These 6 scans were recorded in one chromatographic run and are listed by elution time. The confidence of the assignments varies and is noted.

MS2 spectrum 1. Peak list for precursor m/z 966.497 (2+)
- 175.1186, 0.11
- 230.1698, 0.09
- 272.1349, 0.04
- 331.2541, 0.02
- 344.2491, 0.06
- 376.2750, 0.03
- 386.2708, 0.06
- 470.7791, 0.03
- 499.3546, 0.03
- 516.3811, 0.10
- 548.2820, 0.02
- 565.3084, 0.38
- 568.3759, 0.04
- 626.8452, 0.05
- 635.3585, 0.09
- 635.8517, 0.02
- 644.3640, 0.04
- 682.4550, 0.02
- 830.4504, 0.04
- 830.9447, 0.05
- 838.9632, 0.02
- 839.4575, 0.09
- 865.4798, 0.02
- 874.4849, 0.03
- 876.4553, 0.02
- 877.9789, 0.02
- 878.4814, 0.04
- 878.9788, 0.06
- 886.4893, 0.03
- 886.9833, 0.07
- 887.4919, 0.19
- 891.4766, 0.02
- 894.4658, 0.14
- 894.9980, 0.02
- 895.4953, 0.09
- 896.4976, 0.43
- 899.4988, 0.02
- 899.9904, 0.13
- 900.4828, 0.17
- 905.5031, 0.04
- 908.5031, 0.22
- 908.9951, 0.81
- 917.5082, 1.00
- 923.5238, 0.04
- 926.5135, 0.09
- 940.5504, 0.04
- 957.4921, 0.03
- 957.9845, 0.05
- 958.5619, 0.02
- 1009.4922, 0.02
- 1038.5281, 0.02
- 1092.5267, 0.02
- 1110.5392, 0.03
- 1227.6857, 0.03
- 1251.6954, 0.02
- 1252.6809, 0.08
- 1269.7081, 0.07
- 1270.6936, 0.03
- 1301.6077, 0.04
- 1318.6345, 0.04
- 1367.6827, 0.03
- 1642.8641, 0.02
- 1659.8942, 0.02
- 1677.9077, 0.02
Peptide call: [TMT6plex]-RLS[Phospho]RTDLTDYLNR [0.95]; else [TMT6plex]-RLSRT[Phospho]DLTDYLNR [0.05]
These differ only in where the modification sits.
PTMs: a TMT 6/10/11-plex tag on the N-terminus and phosphorylation on S3; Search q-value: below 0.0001
Explained peaks (top candidate):
y1: 175.1186
intact tag: 230.1698
y2-NH3: 272.1349
b1: 386.2708
b6-H3PO4 2+: 470.7791
b2: 499.3546
y4-NH3: 548.2820
y4: 565.3084
b3-H3PO4: 568.3759
b9-H3PO4 2+: 635.3585
b12-H3PO4 2+: 830.4504
b12-H3PO4 2+ isotope: 830.9447
y7-H2O: 876.4553
y7: 894.4658
p-H3PO4 2+: 917.5082
b6-H3PO4: 940.5504
p-H2O 2+: 957.4921
p-NH3 2+: 957.9845
y8: 1009.4922
b6: 1038.5281
y9-H2O: 1092.5267
y9: 1110.5392
b9-H3PO4: 1269.7081
b9: 1367.6827
b12-H3PO4: 1659.8942

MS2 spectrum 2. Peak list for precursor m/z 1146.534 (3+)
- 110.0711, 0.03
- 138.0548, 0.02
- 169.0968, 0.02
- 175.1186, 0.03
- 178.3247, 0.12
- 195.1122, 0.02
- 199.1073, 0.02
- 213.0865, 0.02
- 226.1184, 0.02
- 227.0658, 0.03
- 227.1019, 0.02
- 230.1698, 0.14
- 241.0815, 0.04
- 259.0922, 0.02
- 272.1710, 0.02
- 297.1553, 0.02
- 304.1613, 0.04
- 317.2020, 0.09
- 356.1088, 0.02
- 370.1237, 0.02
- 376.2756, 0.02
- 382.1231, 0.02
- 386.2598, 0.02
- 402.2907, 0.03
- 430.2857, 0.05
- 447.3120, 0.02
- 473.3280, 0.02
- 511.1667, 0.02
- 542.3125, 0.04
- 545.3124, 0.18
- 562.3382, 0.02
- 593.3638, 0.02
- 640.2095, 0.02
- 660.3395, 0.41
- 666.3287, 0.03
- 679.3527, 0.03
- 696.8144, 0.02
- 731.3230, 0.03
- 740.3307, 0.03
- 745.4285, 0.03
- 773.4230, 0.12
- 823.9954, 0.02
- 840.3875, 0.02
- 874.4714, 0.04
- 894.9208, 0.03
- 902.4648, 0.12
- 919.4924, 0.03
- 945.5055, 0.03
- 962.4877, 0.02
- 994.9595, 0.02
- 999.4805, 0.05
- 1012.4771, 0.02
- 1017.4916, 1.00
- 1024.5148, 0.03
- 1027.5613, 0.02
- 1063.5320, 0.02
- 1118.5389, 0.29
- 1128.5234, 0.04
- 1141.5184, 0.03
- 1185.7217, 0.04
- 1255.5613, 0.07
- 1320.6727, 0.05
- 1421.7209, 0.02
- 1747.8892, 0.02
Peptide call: [TMT6plex]-SSFDSSTAENHSLSGS[Phospho]LTGSLTGSTLSSASPR [0.40]; else [TMT6plex]-SSFDSSTAENHSLS[Phospho]GSLTGSLTGSTLSSASPR [0.30]; else [TMT6plex]-SSFDSSTAENHS[Phospho]LSGSLTGSLTGSTLSSASPR [0.15]; else another sequence or form [0.15]
These differ only in where the modification sits.
Explained peaks (top candidate):
H immonium: 110.0711
y1: 175.1186
intact tag: 230.1698
y2: 272.1710
b1: 317.2020
b4: 666.3287
b11 2+: 696.8144
b12-H2O 2+: 731.3230
b12 2+: 740.3307
b6: 840.3875
y10: 962.4877
b8: 1012.4771
y11: 1063.5320
b9: 1141.5184
b10: 1255.5613
y14: 1320.6727
y15: 1421.7209
y19-H3PO4: 1747.8892

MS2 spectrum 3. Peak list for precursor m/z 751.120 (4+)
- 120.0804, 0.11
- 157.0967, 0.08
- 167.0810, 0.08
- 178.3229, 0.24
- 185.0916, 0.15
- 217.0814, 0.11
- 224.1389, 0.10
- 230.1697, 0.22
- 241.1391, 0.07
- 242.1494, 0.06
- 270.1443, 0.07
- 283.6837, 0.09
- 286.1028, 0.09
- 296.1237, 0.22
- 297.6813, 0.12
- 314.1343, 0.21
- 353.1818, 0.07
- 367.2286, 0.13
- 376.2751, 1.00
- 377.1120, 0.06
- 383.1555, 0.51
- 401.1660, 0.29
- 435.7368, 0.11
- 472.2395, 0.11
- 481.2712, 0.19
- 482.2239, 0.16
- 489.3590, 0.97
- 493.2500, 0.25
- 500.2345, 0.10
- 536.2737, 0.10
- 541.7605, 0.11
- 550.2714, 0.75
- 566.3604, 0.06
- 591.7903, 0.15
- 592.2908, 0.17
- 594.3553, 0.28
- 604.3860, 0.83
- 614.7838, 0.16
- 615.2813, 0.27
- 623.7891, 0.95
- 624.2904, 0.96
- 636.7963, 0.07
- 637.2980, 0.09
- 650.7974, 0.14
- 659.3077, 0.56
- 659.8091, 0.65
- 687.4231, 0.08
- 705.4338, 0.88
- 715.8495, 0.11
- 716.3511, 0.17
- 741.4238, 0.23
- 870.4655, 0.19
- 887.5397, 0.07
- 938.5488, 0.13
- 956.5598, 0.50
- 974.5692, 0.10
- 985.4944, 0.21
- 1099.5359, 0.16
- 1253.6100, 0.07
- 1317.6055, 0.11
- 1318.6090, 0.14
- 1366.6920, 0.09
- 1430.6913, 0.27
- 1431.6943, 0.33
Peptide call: [TMT6plex]-HNLFEDNM[Oxidation]ALPSESVSS[Phospho]LTDLK[TMT6plex] [0.60]; else [TMT6plex]-HNLFEDNM[Oxidation]ALPSESVS[Phospho]SLTDLK[TMT6plex] [0.20]; else [TMT6plex]-HNLFEDNM[Oxidation]ALPS[Phospho]ESVSSLTDLK[TMT6plex] [0.05]; else [TMT6plex]-HNLFEDNM[Oxidation]ALPSES[Phospho]VSSLTDLK[TMT6plex] [0.05]
These differ only in where the modification sits.
Explained peaks (top candidate):
F immonium: 120.0804
internal PS-CO: 157.0967
internal PS-H2O: 167.0810
internal PS: 185.0916
internal SE: 217.0814
intact tag: 230.1697
b2 2+: 241.1391
internal PSE-H2O: 296.1237
b3 2+: 297.6813
internal PSE: 314.1343
b1: 367.2286
y1: 376.2751
internal DNM[Oxidation]: 377.1120
internal PSES: 401.1660
b5 2+: 435.7368
b2: 481.2712
y2: 489.3590
b6 2+: 493.2500
internal PSESV: 500.2345
b7-NH3 2+: 541.7605
b7 2+: 550.2714
a3: 566.3604
b3: 594.3553
y3: 604.3860
b8-H2O 2+: 614.7838
b8-NH3 2+: 615.2813
b8 2+: 623.7891
b8 2+ isotope: 624.2904
b9-NH3 2+: 650.7974
b9 2+: 659.3077
b9 2+ isotope: 659.8091
y4-H2O: 687.4231
y4: 705.4338
b10 2+: 715.8495
b10 2+ isotope: 716.3511
b4: 741.4238
b5: 870.4655
y6-H3PO4: 887.5397
y7-H3PO4: 974.5692
b6: 985.4944
b7: 1099.5359
b9-CH4SO: 1253.6100
b9: 1317.6055
b9 isotope: 1318.6090
b10-CH4SO: 1366.6920
b10: 1430.6913
b10 isotope: 1431.6943

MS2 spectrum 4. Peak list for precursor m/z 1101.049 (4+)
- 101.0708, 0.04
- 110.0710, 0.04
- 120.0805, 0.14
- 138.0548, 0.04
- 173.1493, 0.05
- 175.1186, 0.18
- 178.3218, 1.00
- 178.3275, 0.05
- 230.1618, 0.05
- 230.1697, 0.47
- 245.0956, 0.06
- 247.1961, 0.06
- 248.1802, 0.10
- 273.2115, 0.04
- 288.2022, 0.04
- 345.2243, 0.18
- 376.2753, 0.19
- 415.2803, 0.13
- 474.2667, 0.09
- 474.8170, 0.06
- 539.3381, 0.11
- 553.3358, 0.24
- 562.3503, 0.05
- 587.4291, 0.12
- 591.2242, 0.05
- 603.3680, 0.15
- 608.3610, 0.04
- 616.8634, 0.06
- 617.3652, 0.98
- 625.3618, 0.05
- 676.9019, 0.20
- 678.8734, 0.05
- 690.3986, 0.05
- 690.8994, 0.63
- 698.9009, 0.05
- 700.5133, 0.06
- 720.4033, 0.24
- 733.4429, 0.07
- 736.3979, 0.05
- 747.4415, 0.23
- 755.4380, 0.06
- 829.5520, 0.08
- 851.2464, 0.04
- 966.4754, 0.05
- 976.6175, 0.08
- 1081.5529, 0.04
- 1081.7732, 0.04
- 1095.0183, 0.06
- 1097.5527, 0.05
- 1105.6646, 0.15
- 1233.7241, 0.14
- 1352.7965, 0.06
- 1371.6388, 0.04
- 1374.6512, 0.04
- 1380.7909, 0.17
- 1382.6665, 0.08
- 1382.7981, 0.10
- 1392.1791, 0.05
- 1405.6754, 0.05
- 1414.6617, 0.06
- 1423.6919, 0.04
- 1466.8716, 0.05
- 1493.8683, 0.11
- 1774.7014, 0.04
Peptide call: [TMT6plex]-K[TMT6plex]IEFEQFLPMMQAISNNK[TMT6plex]DQGGY[Phospho]EDFVEGLR [0.55]; else [TMT6plex]-K[TMT6plex]IEFEQFLPMMQAIS[Phospho]NNK[TMT6plex]DQGGYEDFVEGLR [0.35]
These differ only in where the modification sits.
Explained peaks (top candidate):
Q immonium: 101.0708
F immonium: 120.0805
y1: 175.1186
intact tag: 230.1697
y2: 288.2022
y3: 345.2243
b3 2+: 415.2803
y4: 474.2667
b5 2+: 553.3358
b1: 587.4291
b6-H2O 2+: 608.3610
b6 2+: 617.3652
b7 2+: 690.8994
b2: 700.5133
y6: 720.4033
b8 2+: 747.4415
b3: 829.5520
b4: 976.6175
b5: 1105.6646
b6: 1233.7241
a7: 1352.7965
b7: 1380.7909
b8: 1493.8683

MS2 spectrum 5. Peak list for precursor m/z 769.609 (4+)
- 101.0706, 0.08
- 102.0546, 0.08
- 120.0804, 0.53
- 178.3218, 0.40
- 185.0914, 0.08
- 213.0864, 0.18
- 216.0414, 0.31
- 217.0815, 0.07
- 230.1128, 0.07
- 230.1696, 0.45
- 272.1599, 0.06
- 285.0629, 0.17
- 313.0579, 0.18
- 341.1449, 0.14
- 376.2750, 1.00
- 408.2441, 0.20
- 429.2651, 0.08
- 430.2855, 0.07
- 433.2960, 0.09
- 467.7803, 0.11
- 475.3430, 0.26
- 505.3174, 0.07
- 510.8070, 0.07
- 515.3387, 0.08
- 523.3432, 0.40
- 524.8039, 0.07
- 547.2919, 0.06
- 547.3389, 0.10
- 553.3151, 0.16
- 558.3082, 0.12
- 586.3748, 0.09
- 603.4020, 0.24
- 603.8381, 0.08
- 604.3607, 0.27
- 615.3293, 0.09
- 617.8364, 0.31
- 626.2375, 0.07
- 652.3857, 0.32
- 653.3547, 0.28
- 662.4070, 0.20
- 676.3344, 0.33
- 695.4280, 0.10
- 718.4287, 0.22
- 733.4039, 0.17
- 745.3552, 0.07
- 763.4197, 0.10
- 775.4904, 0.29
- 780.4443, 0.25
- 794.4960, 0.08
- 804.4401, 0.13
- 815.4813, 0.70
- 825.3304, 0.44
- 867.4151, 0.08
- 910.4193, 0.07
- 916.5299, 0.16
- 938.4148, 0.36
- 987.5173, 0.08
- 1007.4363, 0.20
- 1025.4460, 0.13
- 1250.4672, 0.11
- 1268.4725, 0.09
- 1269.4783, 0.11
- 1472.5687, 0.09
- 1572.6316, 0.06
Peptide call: [TMT6plex]-STEEC[Methylthio]LSY[Phospho]FGVSETTGLTPDQVK[TMT6plex] [0.90]
PTMs: a TMT 6/10/11-plex tag on the N-terminus, methylthio (MMTS) blocking on C5, phosphorylation on Y8 and a TMT 6/10/11-plex tag on K23; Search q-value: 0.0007
Explained peaks:
Q immonium: 101.0706
E immonium: 102.0546
F immonium: 120.0804
internal PD-CO: 185.0914
internal PD: 213.0864
Y(ph) immonium: 216.0414
internal SE: 217.0815
intact tag: 230.1696
internal TGL: 272.1599
internal PDQ: 341.1449
y1: 376.2750
y5 2+: 408.2441
y2: 475.3430
b3: 547.2919
y3-NH3: 586.3748
y3: 603.4020
b4: 676.3344
y4: 718.4287
y5: 815.4813
b5: 825.3304
a6: 910.4193
y6: 916.5299
b6: 938.4148
b7-H2O: 1007.4363
b7: 1025.4460
b8-H2O: 1250.4672
b8: 1268.4725
b8 isotope: 1269.4783
b10: 1472.5687

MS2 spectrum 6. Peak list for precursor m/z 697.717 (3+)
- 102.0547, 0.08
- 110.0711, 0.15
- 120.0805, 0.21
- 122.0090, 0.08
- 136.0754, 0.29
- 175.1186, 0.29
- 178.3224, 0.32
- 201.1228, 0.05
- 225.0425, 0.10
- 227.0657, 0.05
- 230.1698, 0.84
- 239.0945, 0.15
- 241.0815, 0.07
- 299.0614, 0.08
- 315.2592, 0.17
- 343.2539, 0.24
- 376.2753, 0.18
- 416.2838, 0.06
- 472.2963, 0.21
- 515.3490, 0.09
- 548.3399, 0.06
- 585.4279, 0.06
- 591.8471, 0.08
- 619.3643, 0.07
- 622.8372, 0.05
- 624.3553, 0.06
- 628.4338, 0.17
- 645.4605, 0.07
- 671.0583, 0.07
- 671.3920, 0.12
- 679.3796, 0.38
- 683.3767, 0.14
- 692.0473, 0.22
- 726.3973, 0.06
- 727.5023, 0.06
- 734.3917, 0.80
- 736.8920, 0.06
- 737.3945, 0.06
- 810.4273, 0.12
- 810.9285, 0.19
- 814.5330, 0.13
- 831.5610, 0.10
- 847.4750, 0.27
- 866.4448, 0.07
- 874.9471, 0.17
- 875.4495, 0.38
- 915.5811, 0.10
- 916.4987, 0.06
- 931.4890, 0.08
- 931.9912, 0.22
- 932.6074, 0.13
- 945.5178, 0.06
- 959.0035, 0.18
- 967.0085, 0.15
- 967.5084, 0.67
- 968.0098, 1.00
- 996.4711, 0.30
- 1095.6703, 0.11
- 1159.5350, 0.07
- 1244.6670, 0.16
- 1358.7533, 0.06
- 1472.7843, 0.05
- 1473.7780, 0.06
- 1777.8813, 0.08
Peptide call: [TMT6plex]-IEFDIC[Methylthio]YTSVLK[TMT6plex]R [0.99]
PTMs: a TMT 6/10/11-plex tag on the N-terminus, methylthio (MMTS) blocking on C6 and a TMT 6/10/11-plex tag on K12; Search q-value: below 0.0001
Explained peaks:
E immonium: 102.0547
F immonium: 120.0805
Y immonium: 136.0754
y1: 175.1186
intact tag: 230.1698
a1: 315.2592
b1: 343.2539
y5 2+: 416.2838
b2: 472.2963
y2-NH3: 515.3490
y7 2+: 548.3399
b3: 619.3643
y8 2+: 622.8372
y3-NH3: 628.4338
y3: 645.4605
y9 2+: 679.3796
p-NH3 3+: 692.0473
y4-NH3: 727.5023
b4: 734.3917
y10 2+: 736.8920
y10 2+ isotope: 737.3945
y11 2+: 810.4273
y11 2+ isotope: 810.9285
y5-NH3: 814.5330
y5: 831.5610
b5: 847.4750
y12 2+: 874.9471
y6-NH3: 915.5811
y6: 932.6074
b6: 996.4711
y7: 1095.6703
b7: 1159.5350
y8: 1244.6670
y10: 1472.7843
y10 isotope: 1473.7780

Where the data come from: The sample originates from Mus musculus. Experimental condition: strain: C57BL/6J; material: quadriceps muscle; extract: TiO2 phosphopeptide enrichment (acetyl-lysine flow-through); sex: female; mixed groups: young, aged, aged + Corylin, pooled reference. Digestion of the proteins employed trypsin. Analysis was carried out on Orbitrap Fusion Lumos.